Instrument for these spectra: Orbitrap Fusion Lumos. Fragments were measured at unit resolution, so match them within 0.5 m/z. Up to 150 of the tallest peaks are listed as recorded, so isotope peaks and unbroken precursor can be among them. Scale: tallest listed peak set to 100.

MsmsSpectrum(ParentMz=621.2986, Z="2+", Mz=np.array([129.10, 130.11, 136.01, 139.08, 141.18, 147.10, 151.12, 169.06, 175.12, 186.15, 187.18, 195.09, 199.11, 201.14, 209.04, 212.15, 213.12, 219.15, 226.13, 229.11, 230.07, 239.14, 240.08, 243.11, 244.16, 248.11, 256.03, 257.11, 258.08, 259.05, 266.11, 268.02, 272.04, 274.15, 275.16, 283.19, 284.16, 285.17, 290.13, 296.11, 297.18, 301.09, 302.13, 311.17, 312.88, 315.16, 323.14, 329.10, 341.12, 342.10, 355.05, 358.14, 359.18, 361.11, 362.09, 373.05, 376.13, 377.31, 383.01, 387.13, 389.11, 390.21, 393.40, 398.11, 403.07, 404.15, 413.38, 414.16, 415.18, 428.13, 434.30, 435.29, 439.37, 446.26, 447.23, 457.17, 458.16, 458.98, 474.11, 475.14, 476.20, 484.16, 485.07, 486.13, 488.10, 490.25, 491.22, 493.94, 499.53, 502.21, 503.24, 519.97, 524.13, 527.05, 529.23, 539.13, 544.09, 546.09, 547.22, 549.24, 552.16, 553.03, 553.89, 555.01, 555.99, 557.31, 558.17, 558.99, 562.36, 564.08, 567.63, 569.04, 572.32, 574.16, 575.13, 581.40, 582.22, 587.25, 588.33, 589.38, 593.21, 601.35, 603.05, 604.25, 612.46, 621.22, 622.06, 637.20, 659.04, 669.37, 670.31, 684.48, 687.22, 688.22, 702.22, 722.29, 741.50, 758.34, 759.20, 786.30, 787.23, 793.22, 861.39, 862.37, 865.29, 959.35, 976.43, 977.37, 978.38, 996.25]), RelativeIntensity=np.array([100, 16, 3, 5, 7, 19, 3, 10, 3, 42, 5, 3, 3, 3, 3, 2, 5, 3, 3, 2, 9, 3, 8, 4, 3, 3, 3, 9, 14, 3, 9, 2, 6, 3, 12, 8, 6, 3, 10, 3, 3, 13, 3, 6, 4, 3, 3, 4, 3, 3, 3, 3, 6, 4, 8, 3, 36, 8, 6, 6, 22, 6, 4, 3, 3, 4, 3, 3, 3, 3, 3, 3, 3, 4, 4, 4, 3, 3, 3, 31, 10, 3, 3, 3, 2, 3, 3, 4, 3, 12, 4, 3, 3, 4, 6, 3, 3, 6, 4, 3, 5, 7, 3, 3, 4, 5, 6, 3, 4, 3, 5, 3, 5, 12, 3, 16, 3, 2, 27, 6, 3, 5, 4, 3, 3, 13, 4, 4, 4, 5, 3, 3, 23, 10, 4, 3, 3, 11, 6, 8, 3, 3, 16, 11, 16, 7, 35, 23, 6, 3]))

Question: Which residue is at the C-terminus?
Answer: The residue is lysine (K).

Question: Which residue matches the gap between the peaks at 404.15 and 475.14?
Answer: Observed 70.99, residue mass 71.04, matched to alanine (A).

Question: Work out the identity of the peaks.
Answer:
  147.10 y1
  275.16 y2
  186.15 b2
  301.09 b3
  404.15 b4
  475.14 b5
  574.16 b6
  687.22 b7
  786.30 b8
  129.10 y1-H2O
  257.11 y2-H2O
  258.08 y2-NH3
  358.14 y3-H3PO4
  169.06 b2-NH3
  387.13 b4-NH3
  376.13 a4
  758.34 a8
  476.20 b5 M+1
  575.13 b6 M+1
  688.22 b7 M+1
  787.23 b8 M+1

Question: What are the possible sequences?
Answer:
  GKDCAVIVT[+79.9663]QK [0.99]

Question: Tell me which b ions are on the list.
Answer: b2, b3, b4, b5, b6, b7 and b8.